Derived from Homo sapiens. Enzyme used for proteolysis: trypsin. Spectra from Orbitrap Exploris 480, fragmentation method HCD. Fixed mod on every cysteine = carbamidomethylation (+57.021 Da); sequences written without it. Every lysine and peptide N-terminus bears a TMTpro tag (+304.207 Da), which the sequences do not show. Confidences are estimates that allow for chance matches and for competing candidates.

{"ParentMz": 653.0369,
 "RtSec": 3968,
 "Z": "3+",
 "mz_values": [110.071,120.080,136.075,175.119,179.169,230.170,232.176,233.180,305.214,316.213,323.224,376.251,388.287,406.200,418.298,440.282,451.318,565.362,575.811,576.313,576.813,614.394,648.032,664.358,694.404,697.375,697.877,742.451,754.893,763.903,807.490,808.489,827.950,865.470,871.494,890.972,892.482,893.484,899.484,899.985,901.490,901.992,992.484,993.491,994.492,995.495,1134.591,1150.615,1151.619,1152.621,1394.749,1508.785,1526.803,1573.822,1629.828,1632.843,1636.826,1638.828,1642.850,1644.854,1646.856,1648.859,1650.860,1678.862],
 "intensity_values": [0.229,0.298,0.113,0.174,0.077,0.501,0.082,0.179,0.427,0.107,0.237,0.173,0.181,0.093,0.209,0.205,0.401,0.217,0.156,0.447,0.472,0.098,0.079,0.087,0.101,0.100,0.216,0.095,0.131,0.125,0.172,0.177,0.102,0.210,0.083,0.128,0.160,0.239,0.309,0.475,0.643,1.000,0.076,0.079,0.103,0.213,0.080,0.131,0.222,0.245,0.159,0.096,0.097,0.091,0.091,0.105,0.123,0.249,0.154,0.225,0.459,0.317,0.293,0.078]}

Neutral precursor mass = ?
Take the m/z, subtract 1.00728, multiply what remains by 3, and you get 1956.089 Da.

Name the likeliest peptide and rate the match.
LGRQEFDLENK
Reliability: confident, 99%

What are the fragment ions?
{"120.080": "Imm-F", "305.214": "cleaved tag", "316.213": "b3²⁺", "418.298": "b1", "451.318": "y1", "565.362": "y2", "575.811": "b7²⁺", "614.394": "b3-NH3", "694.404": "y3", "742.451": "b4-NH3", "807.490": "y4", "808.489": "y4 isotope", "871.494": "b5-NH3", "1150.615": "b7"}

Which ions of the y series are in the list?
y1, y2, y3 and y4.

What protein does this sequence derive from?
Phosphoglucomutase-like protein 5 (PGM5, Q15124), residues 175 to 185.